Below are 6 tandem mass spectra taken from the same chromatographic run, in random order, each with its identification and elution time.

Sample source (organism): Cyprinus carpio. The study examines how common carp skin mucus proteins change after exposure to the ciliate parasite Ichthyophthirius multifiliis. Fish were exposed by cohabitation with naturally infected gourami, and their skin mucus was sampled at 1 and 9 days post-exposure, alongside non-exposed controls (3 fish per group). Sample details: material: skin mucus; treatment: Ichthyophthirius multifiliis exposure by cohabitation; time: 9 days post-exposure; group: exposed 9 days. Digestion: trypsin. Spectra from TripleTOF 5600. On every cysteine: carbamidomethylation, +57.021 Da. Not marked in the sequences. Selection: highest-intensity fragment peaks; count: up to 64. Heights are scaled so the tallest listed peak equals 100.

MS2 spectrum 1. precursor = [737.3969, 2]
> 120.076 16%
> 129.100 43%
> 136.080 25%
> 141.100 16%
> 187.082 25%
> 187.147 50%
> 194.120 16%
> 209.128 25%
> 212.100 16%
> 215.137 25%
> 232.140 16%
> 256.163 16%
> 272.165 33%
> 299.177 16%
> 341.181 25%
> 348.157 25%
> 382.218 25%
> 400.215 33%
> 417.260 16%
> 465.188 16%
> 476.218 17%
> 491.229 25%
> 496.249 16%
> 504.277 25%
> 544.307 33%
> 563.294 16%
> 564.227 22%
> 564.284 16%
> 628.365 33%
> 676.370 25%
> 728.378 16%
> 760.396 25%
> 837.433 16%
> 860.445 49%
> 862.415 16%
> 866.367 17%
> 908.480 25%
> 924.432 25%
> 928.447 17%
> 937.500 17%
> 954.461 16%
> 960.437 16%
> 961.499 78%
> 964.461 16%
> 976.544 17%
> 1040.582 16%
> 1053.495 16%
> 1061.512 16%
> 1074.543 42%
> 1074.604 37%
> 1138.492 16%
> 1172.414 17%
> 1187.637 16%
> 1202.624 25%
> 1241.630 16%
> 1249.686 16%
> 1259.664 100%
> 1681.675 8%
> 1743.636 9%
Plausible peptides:
  TLGQLTEQVSELR, probability 99%
Annotated peaks:
> 120.076 16% <unknown>
> 129.100 43% <unknown>
> 136.080 25% <unknown>
> 141.100 16% <unknown>
> 187.082 25% <unknown>
> 187.147 50% <a2>
> 194.120 16% <unknown>
> 209.128 25% <unknown>
> 212.100 16% <unknown>
> 215.137 25% <b2>
> 232.140 16% <unknown>
> 256.163 16% <unknown>
> 272.165 33% <b3>
> 299.177 16% <unknown>
> 341.181 25% <unknown>
> 348.157 25% <unknown>
> 382.218 25% <unknown>
> 400.215 33% <b4>
> 417.260 16% <unknown>
> 465.188 16% <unknown>
> 476.218 17% <unknown>
> 491.229 25% <unknown>
> 496.249 16% <unknown>
> 504.277 25% <y4>
> 544.307 33% <unknown>
> 563.294 16% <unknown>
> 564.227 22% <unknown>
> 564.284 16% <unknown>
> 628.365 33% <unknown>
> 676.370 25% <unknown>
> 728.378 16% <unknown>
> 760.396 25% <unknown>
> 837.433 16% <unknown>
> 860.445 49% <y7>
> 862.415 16% <unknown>
> 866.367 17% <unknown>
> 908.480 25% <unknown>
> 924.432 25% <unknown>
> 928.447 17% <unknown>
> 937.500 17% <unknown>
> 954.461 16% <unknown>
> 960.437 16% <unknown>
> 961.499 78% <y8>
> 964.461 16% <unknown>
> 976.544 17% <unknown>
> 1040.582 16% <unknown>
> 1053.495 16% <unknown>
> 1061.512 16% <unknown>
> 1074.543 42% <unknown>
> 1074.604 37% <unknown>
> 1138.492 16% <unknown>
> 1172.414 17% <unknown>
> 1187.637 16% <unknown>
> 1202.624 25% <y10>
> 1241.630 16% <y11-H2O>
> 1249.686 16% <unknown>
> 1259.664 100% <y11>
> 1681.675 8% <unknown>
> 1743.636 9% <unknown>
RT (min): 54.7

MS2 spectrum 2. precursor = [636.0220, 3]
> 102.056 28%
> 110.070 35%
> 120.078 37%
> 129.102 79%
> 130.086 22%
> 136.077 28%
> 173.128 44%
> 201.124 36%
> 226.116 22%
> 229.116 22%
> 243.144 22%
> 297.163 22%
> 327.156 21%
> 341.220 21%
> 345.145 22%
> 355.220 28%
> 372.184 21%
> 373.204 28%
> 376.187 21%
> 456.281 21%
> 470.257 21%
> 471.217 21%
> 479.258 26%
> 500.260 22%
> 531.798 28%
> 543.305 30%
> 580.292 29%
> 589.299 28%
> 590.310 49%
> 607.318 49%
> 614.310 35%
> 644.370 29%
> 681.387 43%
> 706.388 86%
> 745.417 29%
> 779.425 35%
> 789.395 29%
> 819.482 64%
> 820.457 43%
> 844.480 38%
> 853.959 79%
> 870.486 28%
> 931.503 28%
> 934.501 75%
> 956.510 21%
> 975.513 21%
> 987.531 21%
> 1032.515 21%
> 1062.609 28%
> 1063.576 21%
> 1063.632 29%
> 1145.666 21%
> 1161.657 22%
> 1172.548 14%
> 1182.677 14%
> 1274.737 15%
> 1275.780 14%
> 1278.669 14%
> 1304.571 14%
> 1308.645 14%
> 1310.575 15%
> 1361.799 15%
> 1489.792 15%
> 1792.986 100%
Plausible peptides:
  ISTDKSLVKDIVQNFAK, probability 90%
Annotated peaks:
> 102.056 28% <unknown>
> 110.070 35% <unknown>
> 120.078 37% <F immonium>
> 129.102 79% <y1-H2O>
> 130.086 22% <y1-NH3>
> 136.077 28% <unknown>
> 173.128 44% <a2>
> 201.124 36% <b2>
> 226.116 22% <unknown>
> 229.116 22% <unknown>
> 243.144 22% <unknown>
> 297.163 22% <unknown>
> 327.156 21% <unknown>
> 341.220 21% <internal-IVQ>
> 345.145 22% <unknown>
> 355.220 28% <unknown>
> 372.184 21% <unknown>
> 373.204 28% <b7^2+>
> 376.187 21% <unknown>
> 456.281 21% <internal-LVKD>
> 470.257 21% <unknown>
> 471.217 21% <unknown>
> 479.258 26% <y4>
> 500.260 22% <unknown>
> 531.798 28% <y9^2+>
> 543.305 30% <unknown>
> 580.292 29% <unknown>
> 589.299 28% <unknown>
> 590.310 49% <unknown>
> 607.318 49% <y5>
> 614.310 35% <b6-H2O>
> 644.370 29% <unknown>
> 681.387 43% <y12^2+>
> 706.388 86% <y6>
> 745.417 29% <b7>
> 779.425 35% <unknown>
> 789.395 29% <unknown>
> 819.482 64% <y7>
> 820.457 43% <unknown>
> 844.480 38% <b8>
> 853.959 79% <unknown>
> 870.486 28% <unknown>
> 931.503 28% <unknown>
> 934.501 75% <y8>
> 956.510 21% <unknown>
> 975.513 21% <unknown>
> 987.531 21% <unknown>
> 1032.515 21% <unknown>
> 1062.609 28% <y9>
> 1063.576 21% <unknown>
> 1063.632 29% <unknown>
> 1145.666 21% <unknown>
> 1161.657 22% <y10>
> 1172.548 14% <unknown>
> 1182.677 14% <b11-H2O>
> 1274.737 15% <y11>
> 1275.780 14% <unknown>
> 1278.669 14% <unknown>
> 1304.571 14% <unknown>
> 1308.645 14% <unknown>
> 1310.575 15% <unknown>
> 1361.799 15% <y12>
> 1489.792 15% <unknown>
> 1792.986 100% <y16>
RT (min): 64.0

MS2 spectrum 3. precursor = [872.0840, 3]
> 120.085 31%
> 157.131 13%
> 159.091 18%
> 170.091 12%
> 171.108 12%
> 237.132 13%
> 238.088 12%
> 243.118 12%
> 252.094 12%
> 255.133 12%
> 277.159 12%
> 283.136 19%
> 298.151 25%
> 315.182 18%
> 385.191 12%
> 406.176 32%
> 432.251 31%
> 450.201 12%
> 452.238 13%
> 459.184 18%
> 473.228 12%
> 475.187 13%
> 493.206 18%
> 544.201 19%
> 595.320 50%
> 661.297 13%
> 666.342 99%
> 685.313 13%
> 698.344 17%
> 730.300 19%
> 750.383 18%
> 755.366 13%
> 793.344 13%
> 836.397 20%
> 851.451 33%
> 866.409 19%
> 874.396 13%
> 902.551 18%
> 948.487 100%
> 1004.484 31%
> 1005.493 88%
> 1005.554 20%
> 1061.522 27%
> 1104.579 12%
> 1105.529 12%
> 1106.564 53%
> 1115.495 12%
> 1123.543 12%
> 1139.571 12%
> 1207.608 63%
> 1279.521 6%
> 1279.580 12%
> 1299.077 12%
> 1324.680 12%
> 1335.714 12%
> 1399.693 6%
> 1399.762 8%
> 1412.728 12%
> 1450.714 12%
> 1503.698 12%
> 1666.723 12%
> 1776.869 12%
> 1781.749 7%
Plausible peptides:
  [Gln->pyro-Glu]-QFFSNWKDKDQTTGPGQAYSIGR, probability 99%
Annotated peaks:
> 120.085 31% <unknown>
> 157.131 13% <unknown>
> 159.091 18% <W immonium>
> 170.091 12% <unknown>
> 171.108 12% <unknown>
> 237.132 13% <unknown>
> 238.088 12% <unknown>
> 243.118 12% <unknown>
> 252.094 12% <unknown>
> 255.133 12% <unknown>
> 277.159 12% <unknown>
> 283.136 19% <unknown>
> 298.151 25% <unknown>
> 315.182 18% <internal-WK>
> 385.191 12% <unknown>
> 406.176 32% <b3>
> 432.251 31% <y4>
> 450.201 12% <internal-QAYS>
> 452.238 13% <unknown>
> 459.184 18% <unknown>
> 473.228 12% <unknown>
> 475.187 13% <unknown>
> 493.206 18% <b4>
> 544.201 19% <unknown>
> 595.320 50% <y5>
> 661.297 13% <unknown>
> 666.342 99% <unknown>
> 685.313 13% <unknown>
> 698.344 17% <unknown>
> 730.300 19% <unknown>
> 750.383 18% <unknown>
> 755.366 13% <unknown>
> 793.344 13% <b6>
> 836.397 20% <unknown>
> 851.451 33% <y8>
> 866.409 19% <precursor-NH3^3+>
> 874.396 13% <unknown>
> 902.551 18% <unknown>
> 948.487 100% <y9>
> 1004.484 31% <y18^2+>
> 1005.493 88% <y10>
> 1005.554 20% <unknown>
> 1061.522 27% <y19^2+>
> 1104.579 12% <unknown>
> 1105.529 12% <unknown>
> 1106.564 53% <y11>
> 1115.495 12% <unknown>
> 1123.543 12% <unknown>
> 1139.571 12% <unknown>
> 1207.608 63% <y12>
> 1279.521 6% <unknown>
> 1279.580 12% <b10>
> 1299.077 12% <unknown>
> 1324.680 12% <unknown>
> 1335.714 12% <unknown>
> 1399.693 6% <unknown>
> 1399.762 8% <unknown>
> 1412.728 12% <unknown>
> 1450.714 12% <y14>
> 1503.698 12% <unknown>
> 1666.723 12% <b14>
> 1776.869 12% <unknown>
> 1781.749 7% <unknown>
RT (min): 62.0

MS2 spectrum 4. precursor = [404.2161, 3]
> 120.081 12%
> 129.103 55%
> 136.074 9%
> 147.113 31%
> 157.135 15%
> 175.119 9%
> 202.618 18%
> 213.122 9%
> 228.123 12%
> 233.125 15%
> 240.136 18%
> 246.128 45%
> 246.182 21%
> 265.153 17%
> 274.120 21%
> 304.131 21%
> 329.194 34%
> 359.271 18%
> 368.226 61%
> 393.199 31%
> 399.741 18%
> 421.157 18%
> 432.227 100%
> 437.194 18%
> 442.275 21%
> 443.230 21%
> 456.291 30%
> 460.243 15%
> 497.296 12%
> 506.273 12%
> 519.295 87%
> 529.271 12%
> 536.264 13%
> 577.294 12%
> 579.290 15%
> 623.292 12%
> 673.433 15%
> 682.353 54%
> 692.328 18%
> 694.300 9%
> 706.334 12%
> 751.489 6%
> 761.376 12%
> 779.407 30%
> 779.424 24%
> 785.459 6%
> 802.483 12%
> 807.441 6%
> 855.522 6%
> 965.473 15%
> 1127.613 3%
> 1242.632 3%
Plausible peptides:
  KM[Oxidation]GVPYCIVK, probability 99%
Annotated peaks:
> 120.081 12% <unknown>
> 129.103 55% <y1-H2O>
> 136.074 9% <Y immonium>
> 147.113 31% <y1>
> 157.135 15% <unknown>
> 175.119 9% <unknown>
> 202.618 18% <unknown>
> 213.122 9% <unknown>
> 228.123 12% <unknown>
> 233.125 15% <unknown>
> 240.136 18% <unknown>
> 246.128 45% <unknown>
> 246.182 21% <y2>
> 265.153 17% <unknown>
> 274.120 21% <unknown>
> 304.131 21% <internal-M[Oxidation]GV>
> 329.194 34% <unknown>
> 359.271 18% <y3>
> 368.226 61% <b4-CH4SO>
> 393.199 31% <unknown>
> 399.741 18% <unknown>
> 421.157 18% <internal-PYC>
> 432.227 100% <b4>
> 437.194 18% <unknown>
> 442.275 21% <unknown>
> 443.230 21% <unknown>
> 456.291 30% <unknown>
> 460.243 15% <unknown>
> 497.296 12% <unknown>
> 506.273 12% <unknown>
> 519.295 87% <y4>
> 529.271 12% <b5>
> 536.264 13% <unknown>
> 577.294 12% <unknown>
> 579.290 15% <unknown>
> 623.292 12% <unknown>
> 673.433 15% <unknown>
> 682.353 54% <y5>
> 692.328 18% <unknown>
> 694.300 9% <unknown>
> 706.334 12% <unknown>
> 751.489 6% <unknown>
> 761.376 12% <unknown>
> 779.407 30% <y6>
> 779.424 24% <unknown>
> 785.459 6% <unknown>
> 802.483 12% <unknown>
> 807.441 6% <unknown>
> 855.522 6% <unknown>
> 965.473 15% <b8>
> 1127.613 3% <unknown>
> 1242.632 3% <unknown>
RT (min): 20.7

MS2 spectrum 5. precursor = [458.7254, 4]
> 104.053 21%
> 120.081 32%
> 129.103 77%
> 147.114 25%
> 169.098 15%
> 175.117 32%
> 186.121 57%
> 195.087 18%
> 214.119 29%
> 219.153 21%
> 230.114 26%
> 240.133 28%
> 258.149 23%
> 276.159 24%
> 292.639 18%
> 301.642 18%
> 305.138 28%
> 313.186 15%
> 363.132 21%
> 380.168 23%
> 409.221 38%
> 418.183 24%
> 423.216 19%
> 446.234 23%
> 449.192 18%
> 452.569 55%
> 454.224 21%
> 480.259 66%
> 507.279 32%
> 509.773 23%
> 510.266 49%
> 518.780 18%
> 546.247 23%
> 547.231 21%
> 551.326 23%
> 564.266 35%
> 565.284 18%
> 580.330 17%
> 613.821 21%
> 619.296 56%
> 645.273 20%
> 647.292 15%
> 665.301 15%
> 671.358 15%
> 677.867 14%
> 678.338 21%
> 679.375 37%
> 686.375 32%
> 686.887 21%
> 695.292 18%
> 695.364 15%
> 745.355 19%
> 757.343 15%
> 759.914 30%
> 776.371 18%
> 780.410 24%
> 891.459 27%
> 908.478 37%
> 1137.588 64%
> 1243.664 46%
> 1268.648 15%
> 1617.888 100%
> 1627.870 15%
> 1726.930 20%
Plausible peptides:
  GQHGPSMTQQTQKFEK, probability 99%
Annotated peaks:
> 104.053 21% <M immonium>
> 120.081 32% <F immonium>
> 129.103 77% <y1-H2O>
> 147.114 25% <y1>
> 169.098 15% <unknown>
> 175.117 32% <unknown>
> 186.121 57% <unknown>
> 195.087 18% <unknown>
> 214.119 29% <unknown>
> 219.153 21% <unknown>
> 230.114 26% <unknown>
> 240.133 28% <unknown>
> 258.149 23% <y2-H2O>
> 276.159 24% <y2>
> 292.639 18% <unknown>
> 301.642 18% <unknown>
> 305.138 28% <b3-H2O>
> 313.186 15% <unknown>
> 363.132 21% <unknown>
> 380.168 23% <b4>
> 409.221 38% <unknown>
> 418.183 24% <unknown>
> 423.216 19% <y3>
> 446.234 23% <y7-NH3^2+>
> 449.192 18% <unknown>
> 452.569 55% <unknown>
> 454.224 21% <precursor-H2O^4+>
> 480.259 66% <unknown>
> 507.279 32% <unknown>
> 509.773 23% <y8-H2O^2+>
> 510.266 49% <y8-NH3^2+>
> 518.780 18% <y8^2+>
> 546.247 23% <b6-H2O>
> 547.231 21% <b6-NH3>
> 551.326 23% <y4>
> 564.266 35% <unknown>
> 565.284 18% <unknown>
> 580.330 17% <unknown>
> 613.821 21% <unknown>
> 619.296 56% <unknown>
> 645.273 20% <unknown>
> 647.292 15% <unknown>
> 665.301 15% <unknown>
> 671.358 15% <unknown>
> 677.867 14% <unknown>
> 678.338 21% <y11^2+>
> 679.375 37% <y5>
> 686.375 32% <unknown>
> 686.887 21% <unknown>
> 695.292 18% <b7>
> 695.364 15% <unknown>
> 745.355 19% <unknown>
> 757.343 15% <unknown>
> 759.914 30% <unknown>
> 776.371 18% <unknown>
> 780.410 24% <y6>
> 891.459 27% <y7-NH3>
> 908.478 37% <y7>
> 1137.588 64% <y9>
> 1243.664 46% <unknown>
> 1268.648 15% <y10>
> 1617.888 100% <unknown>
> 1627.870 15% <unknown>
> 1726.930 20% <unknown>
RT (min): 12.5

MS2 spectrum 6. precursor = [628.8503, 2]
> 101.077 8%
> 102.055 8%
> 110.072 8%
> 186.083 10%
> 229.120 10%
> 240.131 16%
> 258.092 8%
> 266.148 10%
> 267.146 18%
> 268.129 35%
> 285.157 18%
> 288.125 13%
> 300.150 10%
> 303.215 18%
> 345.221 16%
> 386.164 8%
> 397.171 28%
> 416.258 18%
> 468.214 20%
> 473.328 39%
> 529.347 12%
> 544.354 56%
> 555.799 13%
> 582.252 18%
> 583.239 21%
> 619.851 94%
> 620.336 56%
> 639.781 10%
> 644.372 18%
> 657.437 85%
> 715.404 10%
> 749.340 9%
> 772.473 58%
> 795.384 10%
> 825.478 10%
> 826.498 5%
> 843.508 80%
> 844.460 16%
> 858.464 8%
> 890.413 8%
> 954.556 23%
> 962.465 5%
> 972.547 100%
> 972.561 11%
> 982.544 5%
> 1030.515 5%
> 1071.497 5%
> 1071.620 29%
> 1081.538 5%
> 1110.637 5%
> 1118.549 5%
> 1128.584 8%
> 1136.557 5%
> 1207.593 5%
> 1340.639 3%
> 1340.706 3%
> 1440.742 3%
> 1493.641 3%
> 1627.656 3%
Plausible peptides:
  QGVEADIAGLRK, probability 99%
Annotated peaks:
> 101.077 8% <unknown>
> 102.055 8% <E immonium>
> 110.072 8% <unknown>
> 186.083 10% <unknown>
> 229.120 10% <internal-VE>
> 240.131 16% <unknown>
> 258.092 8% <unknown>
> 266.148 10% <unknown>
> 267.146 18% <b3-H2O>
> 268.129 35% <b3-NH3>
> 285.157 18% <b3>
> 288.125 13% <unknown>
> 300.150 10% <unknown>
> 303.215 18% <y2>
> 345.221 16% <unknown>
> 386.164 8% <unknown>
> 397.171 28% <b4-NH3>
> 416.258 18% <unknown>
> 468.214 20% <b5-NH3>
> 473.328 39% <y4>
> 529.347 12% <unknown>
> 544.354 56% <y5>
> 555.799 13% <b11^2+>
> 582.252 18% <b6-H2O>
> 583.239 21% <b6-NH3>
> 619.851 94% <precursor-H2O^2+>
> 620.336 56% <precursor-NH3^2+>
> 639.781 10% <unknown>
> 644.372 18% <unknown>
> 657.437 85% <y6>
> 715.404 10% <unknown>
> 749.340 9% <unknown>
> 772.473 58% <y7>
> 795.384 10% <unknown>
> 825.478 10% <unknown>
> 826.498 5% <unknown>
> 843.508 80% <y8>
> 844.460 16% <unknown>
> 858.464 8% <unknown>
> 890.413 8% <unknown>
> 954.556 23% <y9-H2O>
> 962.465 5% <unknown>
> 972.547 100% <y9>
> 972.561 11% <unknown>
> 982.544 5% <unknown>
> 1030.515 5% <unknown>
> 1071.497 5% <unknown>
> 1071.620 29% <y10>
> 1081.538 5% <unknown>
> 1110.637 5% <y11-H2O>
> 1118.549 5% <unknown>
> 1128.584 8% <unknown>
> 1136.557 5% <unknown>
> 1207.593 5% <unknown>
> 1340.639 3% <unknown>
> 1340.706 3% <unknown>
> 1440.742 3% <unknown>
> 1493.641 3% <unknown>
> 1627.656 3% <unknown>
RT (min): 24.7